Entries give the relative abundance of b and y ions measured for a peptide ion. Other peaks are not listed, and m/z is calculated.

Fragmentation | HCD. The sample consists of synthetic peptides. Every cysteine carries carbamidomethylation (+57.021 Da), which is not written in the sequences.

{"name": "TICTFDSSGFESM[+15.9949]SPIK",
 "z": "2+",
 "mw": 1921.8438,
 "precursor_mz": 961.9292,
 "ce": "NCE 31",
 "peaks": [[1300.573, 100, "y12"], [1447.641, 96, "y13"], [1185.546, 89, "y11"], [1011.482, 86, "y9"], [1098.514, 82, "y10"], [215.139, 64, "b2"], [375.170, 50, "b3"], [678.349, 46, "y6"], [807.392, 45, "y7"], [1548.689, 41, "y14"], [357.250, 36, "y3"], [444.282, 35, "y4"], [954.460, 33, "y8"], [854.863, 30, "y15^2"], [1708.719, 17, "y15"], [724.324, 15, "y13^2"], [591.317, 13, "y5"], [476.217, 12, "b4"], [147.113, 12, "y1"], [738.313, 5, "b6"]]}

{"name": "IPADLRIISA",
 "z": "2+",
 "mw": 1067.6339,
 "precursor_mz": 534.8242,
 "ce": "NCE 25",
 "peaks": [[478.282, 100, "y9^2"], [858.504, 17, "y8"], [955.557, 14, "y9"], [446.784, 7, "b8^2"], [177.087, 7, "y2"], [892.561, 6, "b8"], [211.144, 5, "b2"], [787.467, 5, "y7"], [490.300, 5, "b9^2"], [390.242, 4, "b7^2"], [672.440, 3, "y6"], [779.477, 3, "b7"], [397.208, 2, "b4"], [666.393, 1, "b6"], [559.356, 1, "y5"], [282.181, 1, "b3"], [290.171, 1, "y3"], [429.756, 1, "y8^2"], [333.700, 1, "b6^2"], [510.292, 1, "b5"]]}

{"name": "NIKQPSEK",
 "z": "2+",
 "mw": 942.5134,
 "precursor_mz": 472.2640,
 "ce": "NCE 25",
 "peaks": [[716.394, 100, "y6"], [460.240, 32, "y4"], [228.134, 25, "b2"], [588.299, 23, "y5"], [358.701, 21, "y6^2"], [415.243, 20, "y7^2"], [147.113, 11, "y1"], [484.288, 11, "b4"], [797.415, 7, "b7"], [356.229, 4, "b3"], [829.478, 3, "y7"], [276.155, 3, "y2"], [363.187, 2, "y3"], [668.373, 2, "b6"]]}

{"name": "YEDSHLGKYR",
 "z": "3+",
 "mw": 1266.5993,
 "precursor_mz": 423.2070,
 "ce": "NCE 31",
 "peaks": [[523.299, 100, "y4"], [636.383, 62, "y5"], [552.775, 51, "y9^2"], [488.254, 47, "y8^2"], [430.741, 37, "y7^2"], [387.224, 36, "y6^2"], [338.182, 17, "y2"], [175.119, 11, "y1"], [466.277, 8, "y3"], [773.442, 6, "y6"], [293.113, 6, "b2"], [860.474, 3, "y7"], [318.695, 3, "y5^2"], [632.231, 2, "b5"], [408.140, 2, "b3"], [316.619, 1, "b5^2"], [975.501, 1, "y8"], [930.432, 1, "b8"]]}

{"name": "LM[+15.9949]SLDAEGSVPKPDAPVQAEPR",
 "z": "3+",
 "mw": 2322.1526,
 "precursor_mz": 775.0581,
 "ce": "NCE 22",
 "peaks": [[1032.024, 100, "y20^2"], [961.980, 41, "b19^2"], [261.127, 36, "b2"], [931.966, 28, "y18^2"], [652.852, 24, "y12^2"], [774.412, 23, "y15^2"], [874.452, 16, "y17^2"], [988.508, 13, "y19^2"], [838.934, 13, "y16^2"], [348.159, 11, "b3"], [1079.548, 7, "y10"], [272.172, 7, "y2"], [702.386, 5, "y13^2"], [540.278, 5, "y10^2"], [576.270, 5, "b5"], [461.243, 5, "b4"], [745.902, 4, "y14^2"], [1105.542, 4, "y21^2"], [1019.471, 4, "b10"], [867.468, 3, "y8"], [1304.696, 3, "y12"], [796.431, 3, "y7"], [728.853, 3, "b14^2"], [920.403, 2, "b9"], [398.719, 2, "y7^2"], [647.307, 2, "b6"], [862.432, 2, "b17^2"], [600.310, 2, "y5"], [175.119, 1, "y1"]]}

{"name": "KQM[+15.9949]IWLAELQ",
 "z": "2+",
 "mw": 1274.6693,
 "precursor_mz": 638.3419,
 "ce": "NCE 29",
 "peaks": [[147.076, 100, "y1"], [260.160, 52, "y2"], [1016.523, 50, "b8"], [1129.607, 24, "b9"], [887.481, 20, "b7"], [816.444, 19, "b6"], [703.360, 11, "b5"], [444.244, 10, "b7^2"], [517.280, 10, "b4"], [508.765, 9, "b8^2"], [408.725, 6, "b6^2"], [460.240, 5, "y4"], [389.203, 5, "y3"], [759.404, 4, "y6"], [573.324, 3, "y5"], [352.183, 2, "b5^2"], [565.307, 2, "b9^2"], [404.196, 2, "b3"]]}

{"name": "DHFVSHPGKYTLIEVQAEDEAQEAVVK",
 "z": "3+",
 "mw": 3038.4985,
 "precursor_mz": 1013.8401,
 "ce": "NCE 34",
 "peaks": [[253.093, 100, "b2"], [400.162, 65, "b3"], [499.230, 30, "b4"], [1188.574, 29, "y11"], [723.321, 22, "b6"], [1117.537, 22, "y10"], [691.846, 19, "b12^2"], [988.495, 17, "y9"], [416.287, 17, "y4"], [246.181, 16, "y2"], [586.262, 16, "b5"], [812.910, 16, "b14^2"], [1316.633, 16, "y12"], [748.388, 15, "b13^2"], [147.113, 13, "y1"], [1544.744, 13, "y14"], [673.388, 11, "y6"], [635.304, 11, "b11^2"], [545.329, 11, "y5"], [345.250, 10, "y3"], [873.468, 10, "y8"], [744.425, 10, "y7"], [1415.701, 9, "y13"], [1005.490, 8, "b9"], [862.444, 6, "b15^2"], [1382.685, 6, "b12"], [1657.828, 6, "y15"], [1624.812, 6, "b14"], [1026.513, 5, "b18^2"]]}

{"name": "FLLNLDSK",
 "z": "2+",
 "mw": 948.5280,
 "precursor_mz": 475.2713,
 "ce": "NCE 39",
 "peaks": [[234.145, 100, "y2"], [689.383, 84, "y6"], [147.113, 69, "y1"], [349.172, 56, "y3"], [576.299, 50, "y5"], [261.160, 39, "b2"], [462.256, 37, "y4"], [802.467, 15, "y7"]]}

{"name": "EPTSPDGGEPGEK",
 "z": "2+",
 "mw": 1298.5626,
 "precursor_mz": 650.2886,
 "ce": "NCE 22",
 "peaks": [[885.395, 100, "y9"], [430.230, 53, "y4"], [443.201, 32, "y9^2"], [673.315, 18, "y7"], [486.717, 15, "y10^2"], [537.241, 11, "y11^2"], [972.427, 8, "y10"], [616.294, 6, "y6"], [415.182, 6, "b4"], [788.342, 6, "y8"], [1073.475, 5, "y11"], [147.113, 4, "y1"], [870.348, 4, "b9"], [585.767, 4, "y12^2"], [559.272, 3, "y5"], [333.177, 2, "y3"], [328.150, 1, "b3"], [227.103, 1, "b2"], [627.262, 1, "b6"], [276.155, 1, "y2"], [1153.464, 1, "b12"], [741.305, 1, "b8"]]}

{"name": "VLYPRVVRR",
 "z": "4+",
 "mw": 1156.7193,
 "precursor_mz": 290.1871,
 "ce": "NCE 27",
 "peaks": [[391.759, 100, "y6^2"], [353.558, 71, "y8^3"], [315.863, 58, "y7^3"], [473.291, 38, "y7^2"], [175.119, 37, "y1"], [261.508, 16, "y6^3"], [529.357, 3, "y4"], [213.160, 2, "b2"]]}

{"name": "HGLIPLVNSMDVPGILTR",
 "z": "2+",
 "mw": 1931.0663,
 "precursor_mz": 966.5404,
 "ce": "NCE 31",
 "peaks": [[1511.825, 100, "y14"], [308.172, 66, "b3"], [421.256, 65, "b4"], [195.088, 32, "b2"], [755.477, 32, "y7"], [1202.620, 15, "y11"], [656.409, 14, "y6"], [1301.688, 8, "y12"], [1624.909, 7, "y15"], [1088.577, 6, "y10"], [1737.993, 4, "y16"], [175.119, 4, "y1"], [1414.772, 4, "y13"], [730.461, 3, "b7"], [631.393, 3, "b6"], [1795.015, 3, "y17"], [1276.672, 3, "b12"], [1001.545, 3, "y9"], [1177.603, 3, "b11"], [389.251, 2, "y3"], [518.309, 2, "b5"], [812.958, 2, "y15^2"], [1430.746, 1, "b14"]]}

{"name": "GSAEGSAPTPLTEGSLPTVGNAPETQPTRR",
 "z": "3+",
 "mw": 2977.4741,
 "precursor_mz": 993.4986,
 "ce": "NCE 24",
 "peaks": [[1210.132, 100, "y23^2"], [1111.082, 16, "y21^2"], [560.231, 14, "b7"], [1245.651, 12, "y24^2"], [1317.678, 11, "y26^2"], [762.400, 6, "y14^2"], [1289.167, 6, "y25^2"], [345.140, 6, "b4"], [890.969, 4, "y17^2"], [1006.014, 3, "y19^2"], [1161.606, 3, "y22^2"], [489.194, 3, "b6"], [613.815, 3, "y11^2"], [402.162, 2, "b5"], [758.332, 2, "b9"], [492.765, 2, "y8^2"], [955.490, 2, "y18^2"], [1382.199, 2, "y27^2"], [216.098, 1, "b3"], [818.942, 1, "y15^2"], [528.283, 1, "y9^2"], [1062.556, 1, "y20^2"], [968.468, 1, "b11"], [862.458, 1, "y16^2"], [657.284, 1, "b8"], [663.350, 1, "y12^2"], [175.119, 1, "y1"], [145.061, 1, "b2"], [379.717, 1, "y6^2"], [1198.559, 1, "b13"], [1455.696, 1, "b16"], [585.305, 1, "y10^2"], [713.873, 1, "y13^2"], [265.164, 1, "y4^2"], [529.320, 1, "y4"], [329.193, 1, "y5^2"], [1069.516, 1, "b12"], [1923.929, 1, "b21"]]}

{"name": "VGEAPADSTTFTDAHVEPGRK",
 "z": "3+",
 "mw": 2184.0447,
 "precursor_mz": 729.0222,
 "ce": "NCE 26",
 "peaks": [[914.945, 100, "y17^2"], [729.870, 26, "y13^2"], [357.177, 23, "b4"], [286.140, 19, "b3"], [950.463, 12, "y18^2"], [1043.495, 9, "y20^2"], [866.418, 9, "y16^2"], [830.900, 9, "y15^2"], [157.097, 8, "b2"], [457.288, 8, "y4"], [773.386, 7, "y14^2"], [586.331, 5, "y5"], [893.495, 3, "y8"], [1014.985, 3, "y19^2"], [447.251, 3, "y8^2"], [685.399, 3, "y6"], [679.347, 2, "y12^2"], [822.458, 1, "y7"], [1109.570, 1, "y10"], [628.823, 1, "y11^2"], [411.733, 1, "y7^2"], [525.267, 1, "b6"], [640.294, 1, "b7"], [1256.638, 1, "y11"], [1008.522, 1, "y9"], [555.289, 1, "y10^2"], [750.834, 1, "b15^2"], [1357.686, 1, "y12"], [800.368, 1, "b16^2"], [504.765, 1, "y9^2"], [1292.564, 1, "b13"], [864.889, 1, "b17^2"], [1458.734, 1, "y13"]]}